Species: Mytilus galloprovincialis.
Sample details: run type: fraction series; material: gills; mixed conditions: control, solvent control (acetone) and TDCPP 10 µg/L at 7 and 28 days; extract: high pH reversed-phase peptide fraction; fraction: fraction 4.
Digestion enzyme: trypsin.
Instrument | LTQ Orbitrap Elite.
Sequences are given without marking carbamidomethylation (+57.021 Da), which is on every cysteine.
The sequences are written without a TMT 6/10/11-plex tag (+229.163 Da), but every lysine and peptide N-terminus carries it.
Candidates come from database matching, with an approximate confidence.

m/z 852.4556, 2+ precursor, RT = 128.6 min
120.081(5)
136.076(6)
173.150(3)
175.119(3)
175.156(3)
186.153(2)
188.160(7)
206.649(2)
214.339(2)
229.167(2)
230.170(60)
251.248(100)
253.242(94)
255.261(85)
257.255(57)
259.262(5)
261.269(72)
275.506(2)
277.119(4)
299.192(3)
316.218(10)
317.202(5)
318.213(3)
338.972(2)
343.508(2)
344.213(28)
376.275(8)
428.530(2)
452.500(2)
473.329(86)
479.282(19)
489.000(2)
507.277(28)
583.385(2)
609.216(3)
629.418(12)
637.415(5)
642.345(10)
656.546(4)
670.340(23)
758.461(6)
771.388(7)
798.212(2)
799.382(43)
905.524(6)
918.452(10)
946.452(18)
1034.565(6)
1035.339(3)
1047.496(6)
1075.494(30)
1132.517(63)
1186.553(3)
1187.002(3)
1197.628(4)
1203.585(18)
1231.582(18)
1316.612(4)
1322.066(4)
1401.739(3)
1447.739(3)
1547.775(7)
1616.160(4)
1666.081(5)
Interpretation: NYYEFEGVPK
Estimated probability: 99%
Elemental formula: C75[13C]8H120N14[15N]2O22
Calculated mass: 1702.8972 Da
Error: -0.3 ppm
Matched intensity: 51%
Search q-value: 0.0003
From protein: Uncharacterized protein (MGAL_10B070086, A0A8B6HSY5)
Protein positions: 76-85
Species: Mytilus galloprovincialis
Order not shown by the fragments: none
Annotation: {"y_1": 376.275, "y_2": 473.329, "y_4": 629.418, "y_5": 758.461, "y_6": 905.524, "y_7": 1034.565, "y_8": 1197.628, "b_1": 344.213, "b_2": 507.277, "b_3": 670.340, "b_4": 799.382, "b_5": 946.452, "b_6": 1075.494, "b_7": 1132.517, "b_8": 1231.582, "a_1": 316.218, "a_2": 479.282, "a_3": 642.345, "a_4": 771.388, "a_5": 918.452, "a_6": 1047.496, "a_8": 1203.585, "int EF": 277.119, "Imm-F": 120.081, "Imm-Y": 136.076, "intact tag": 230.170}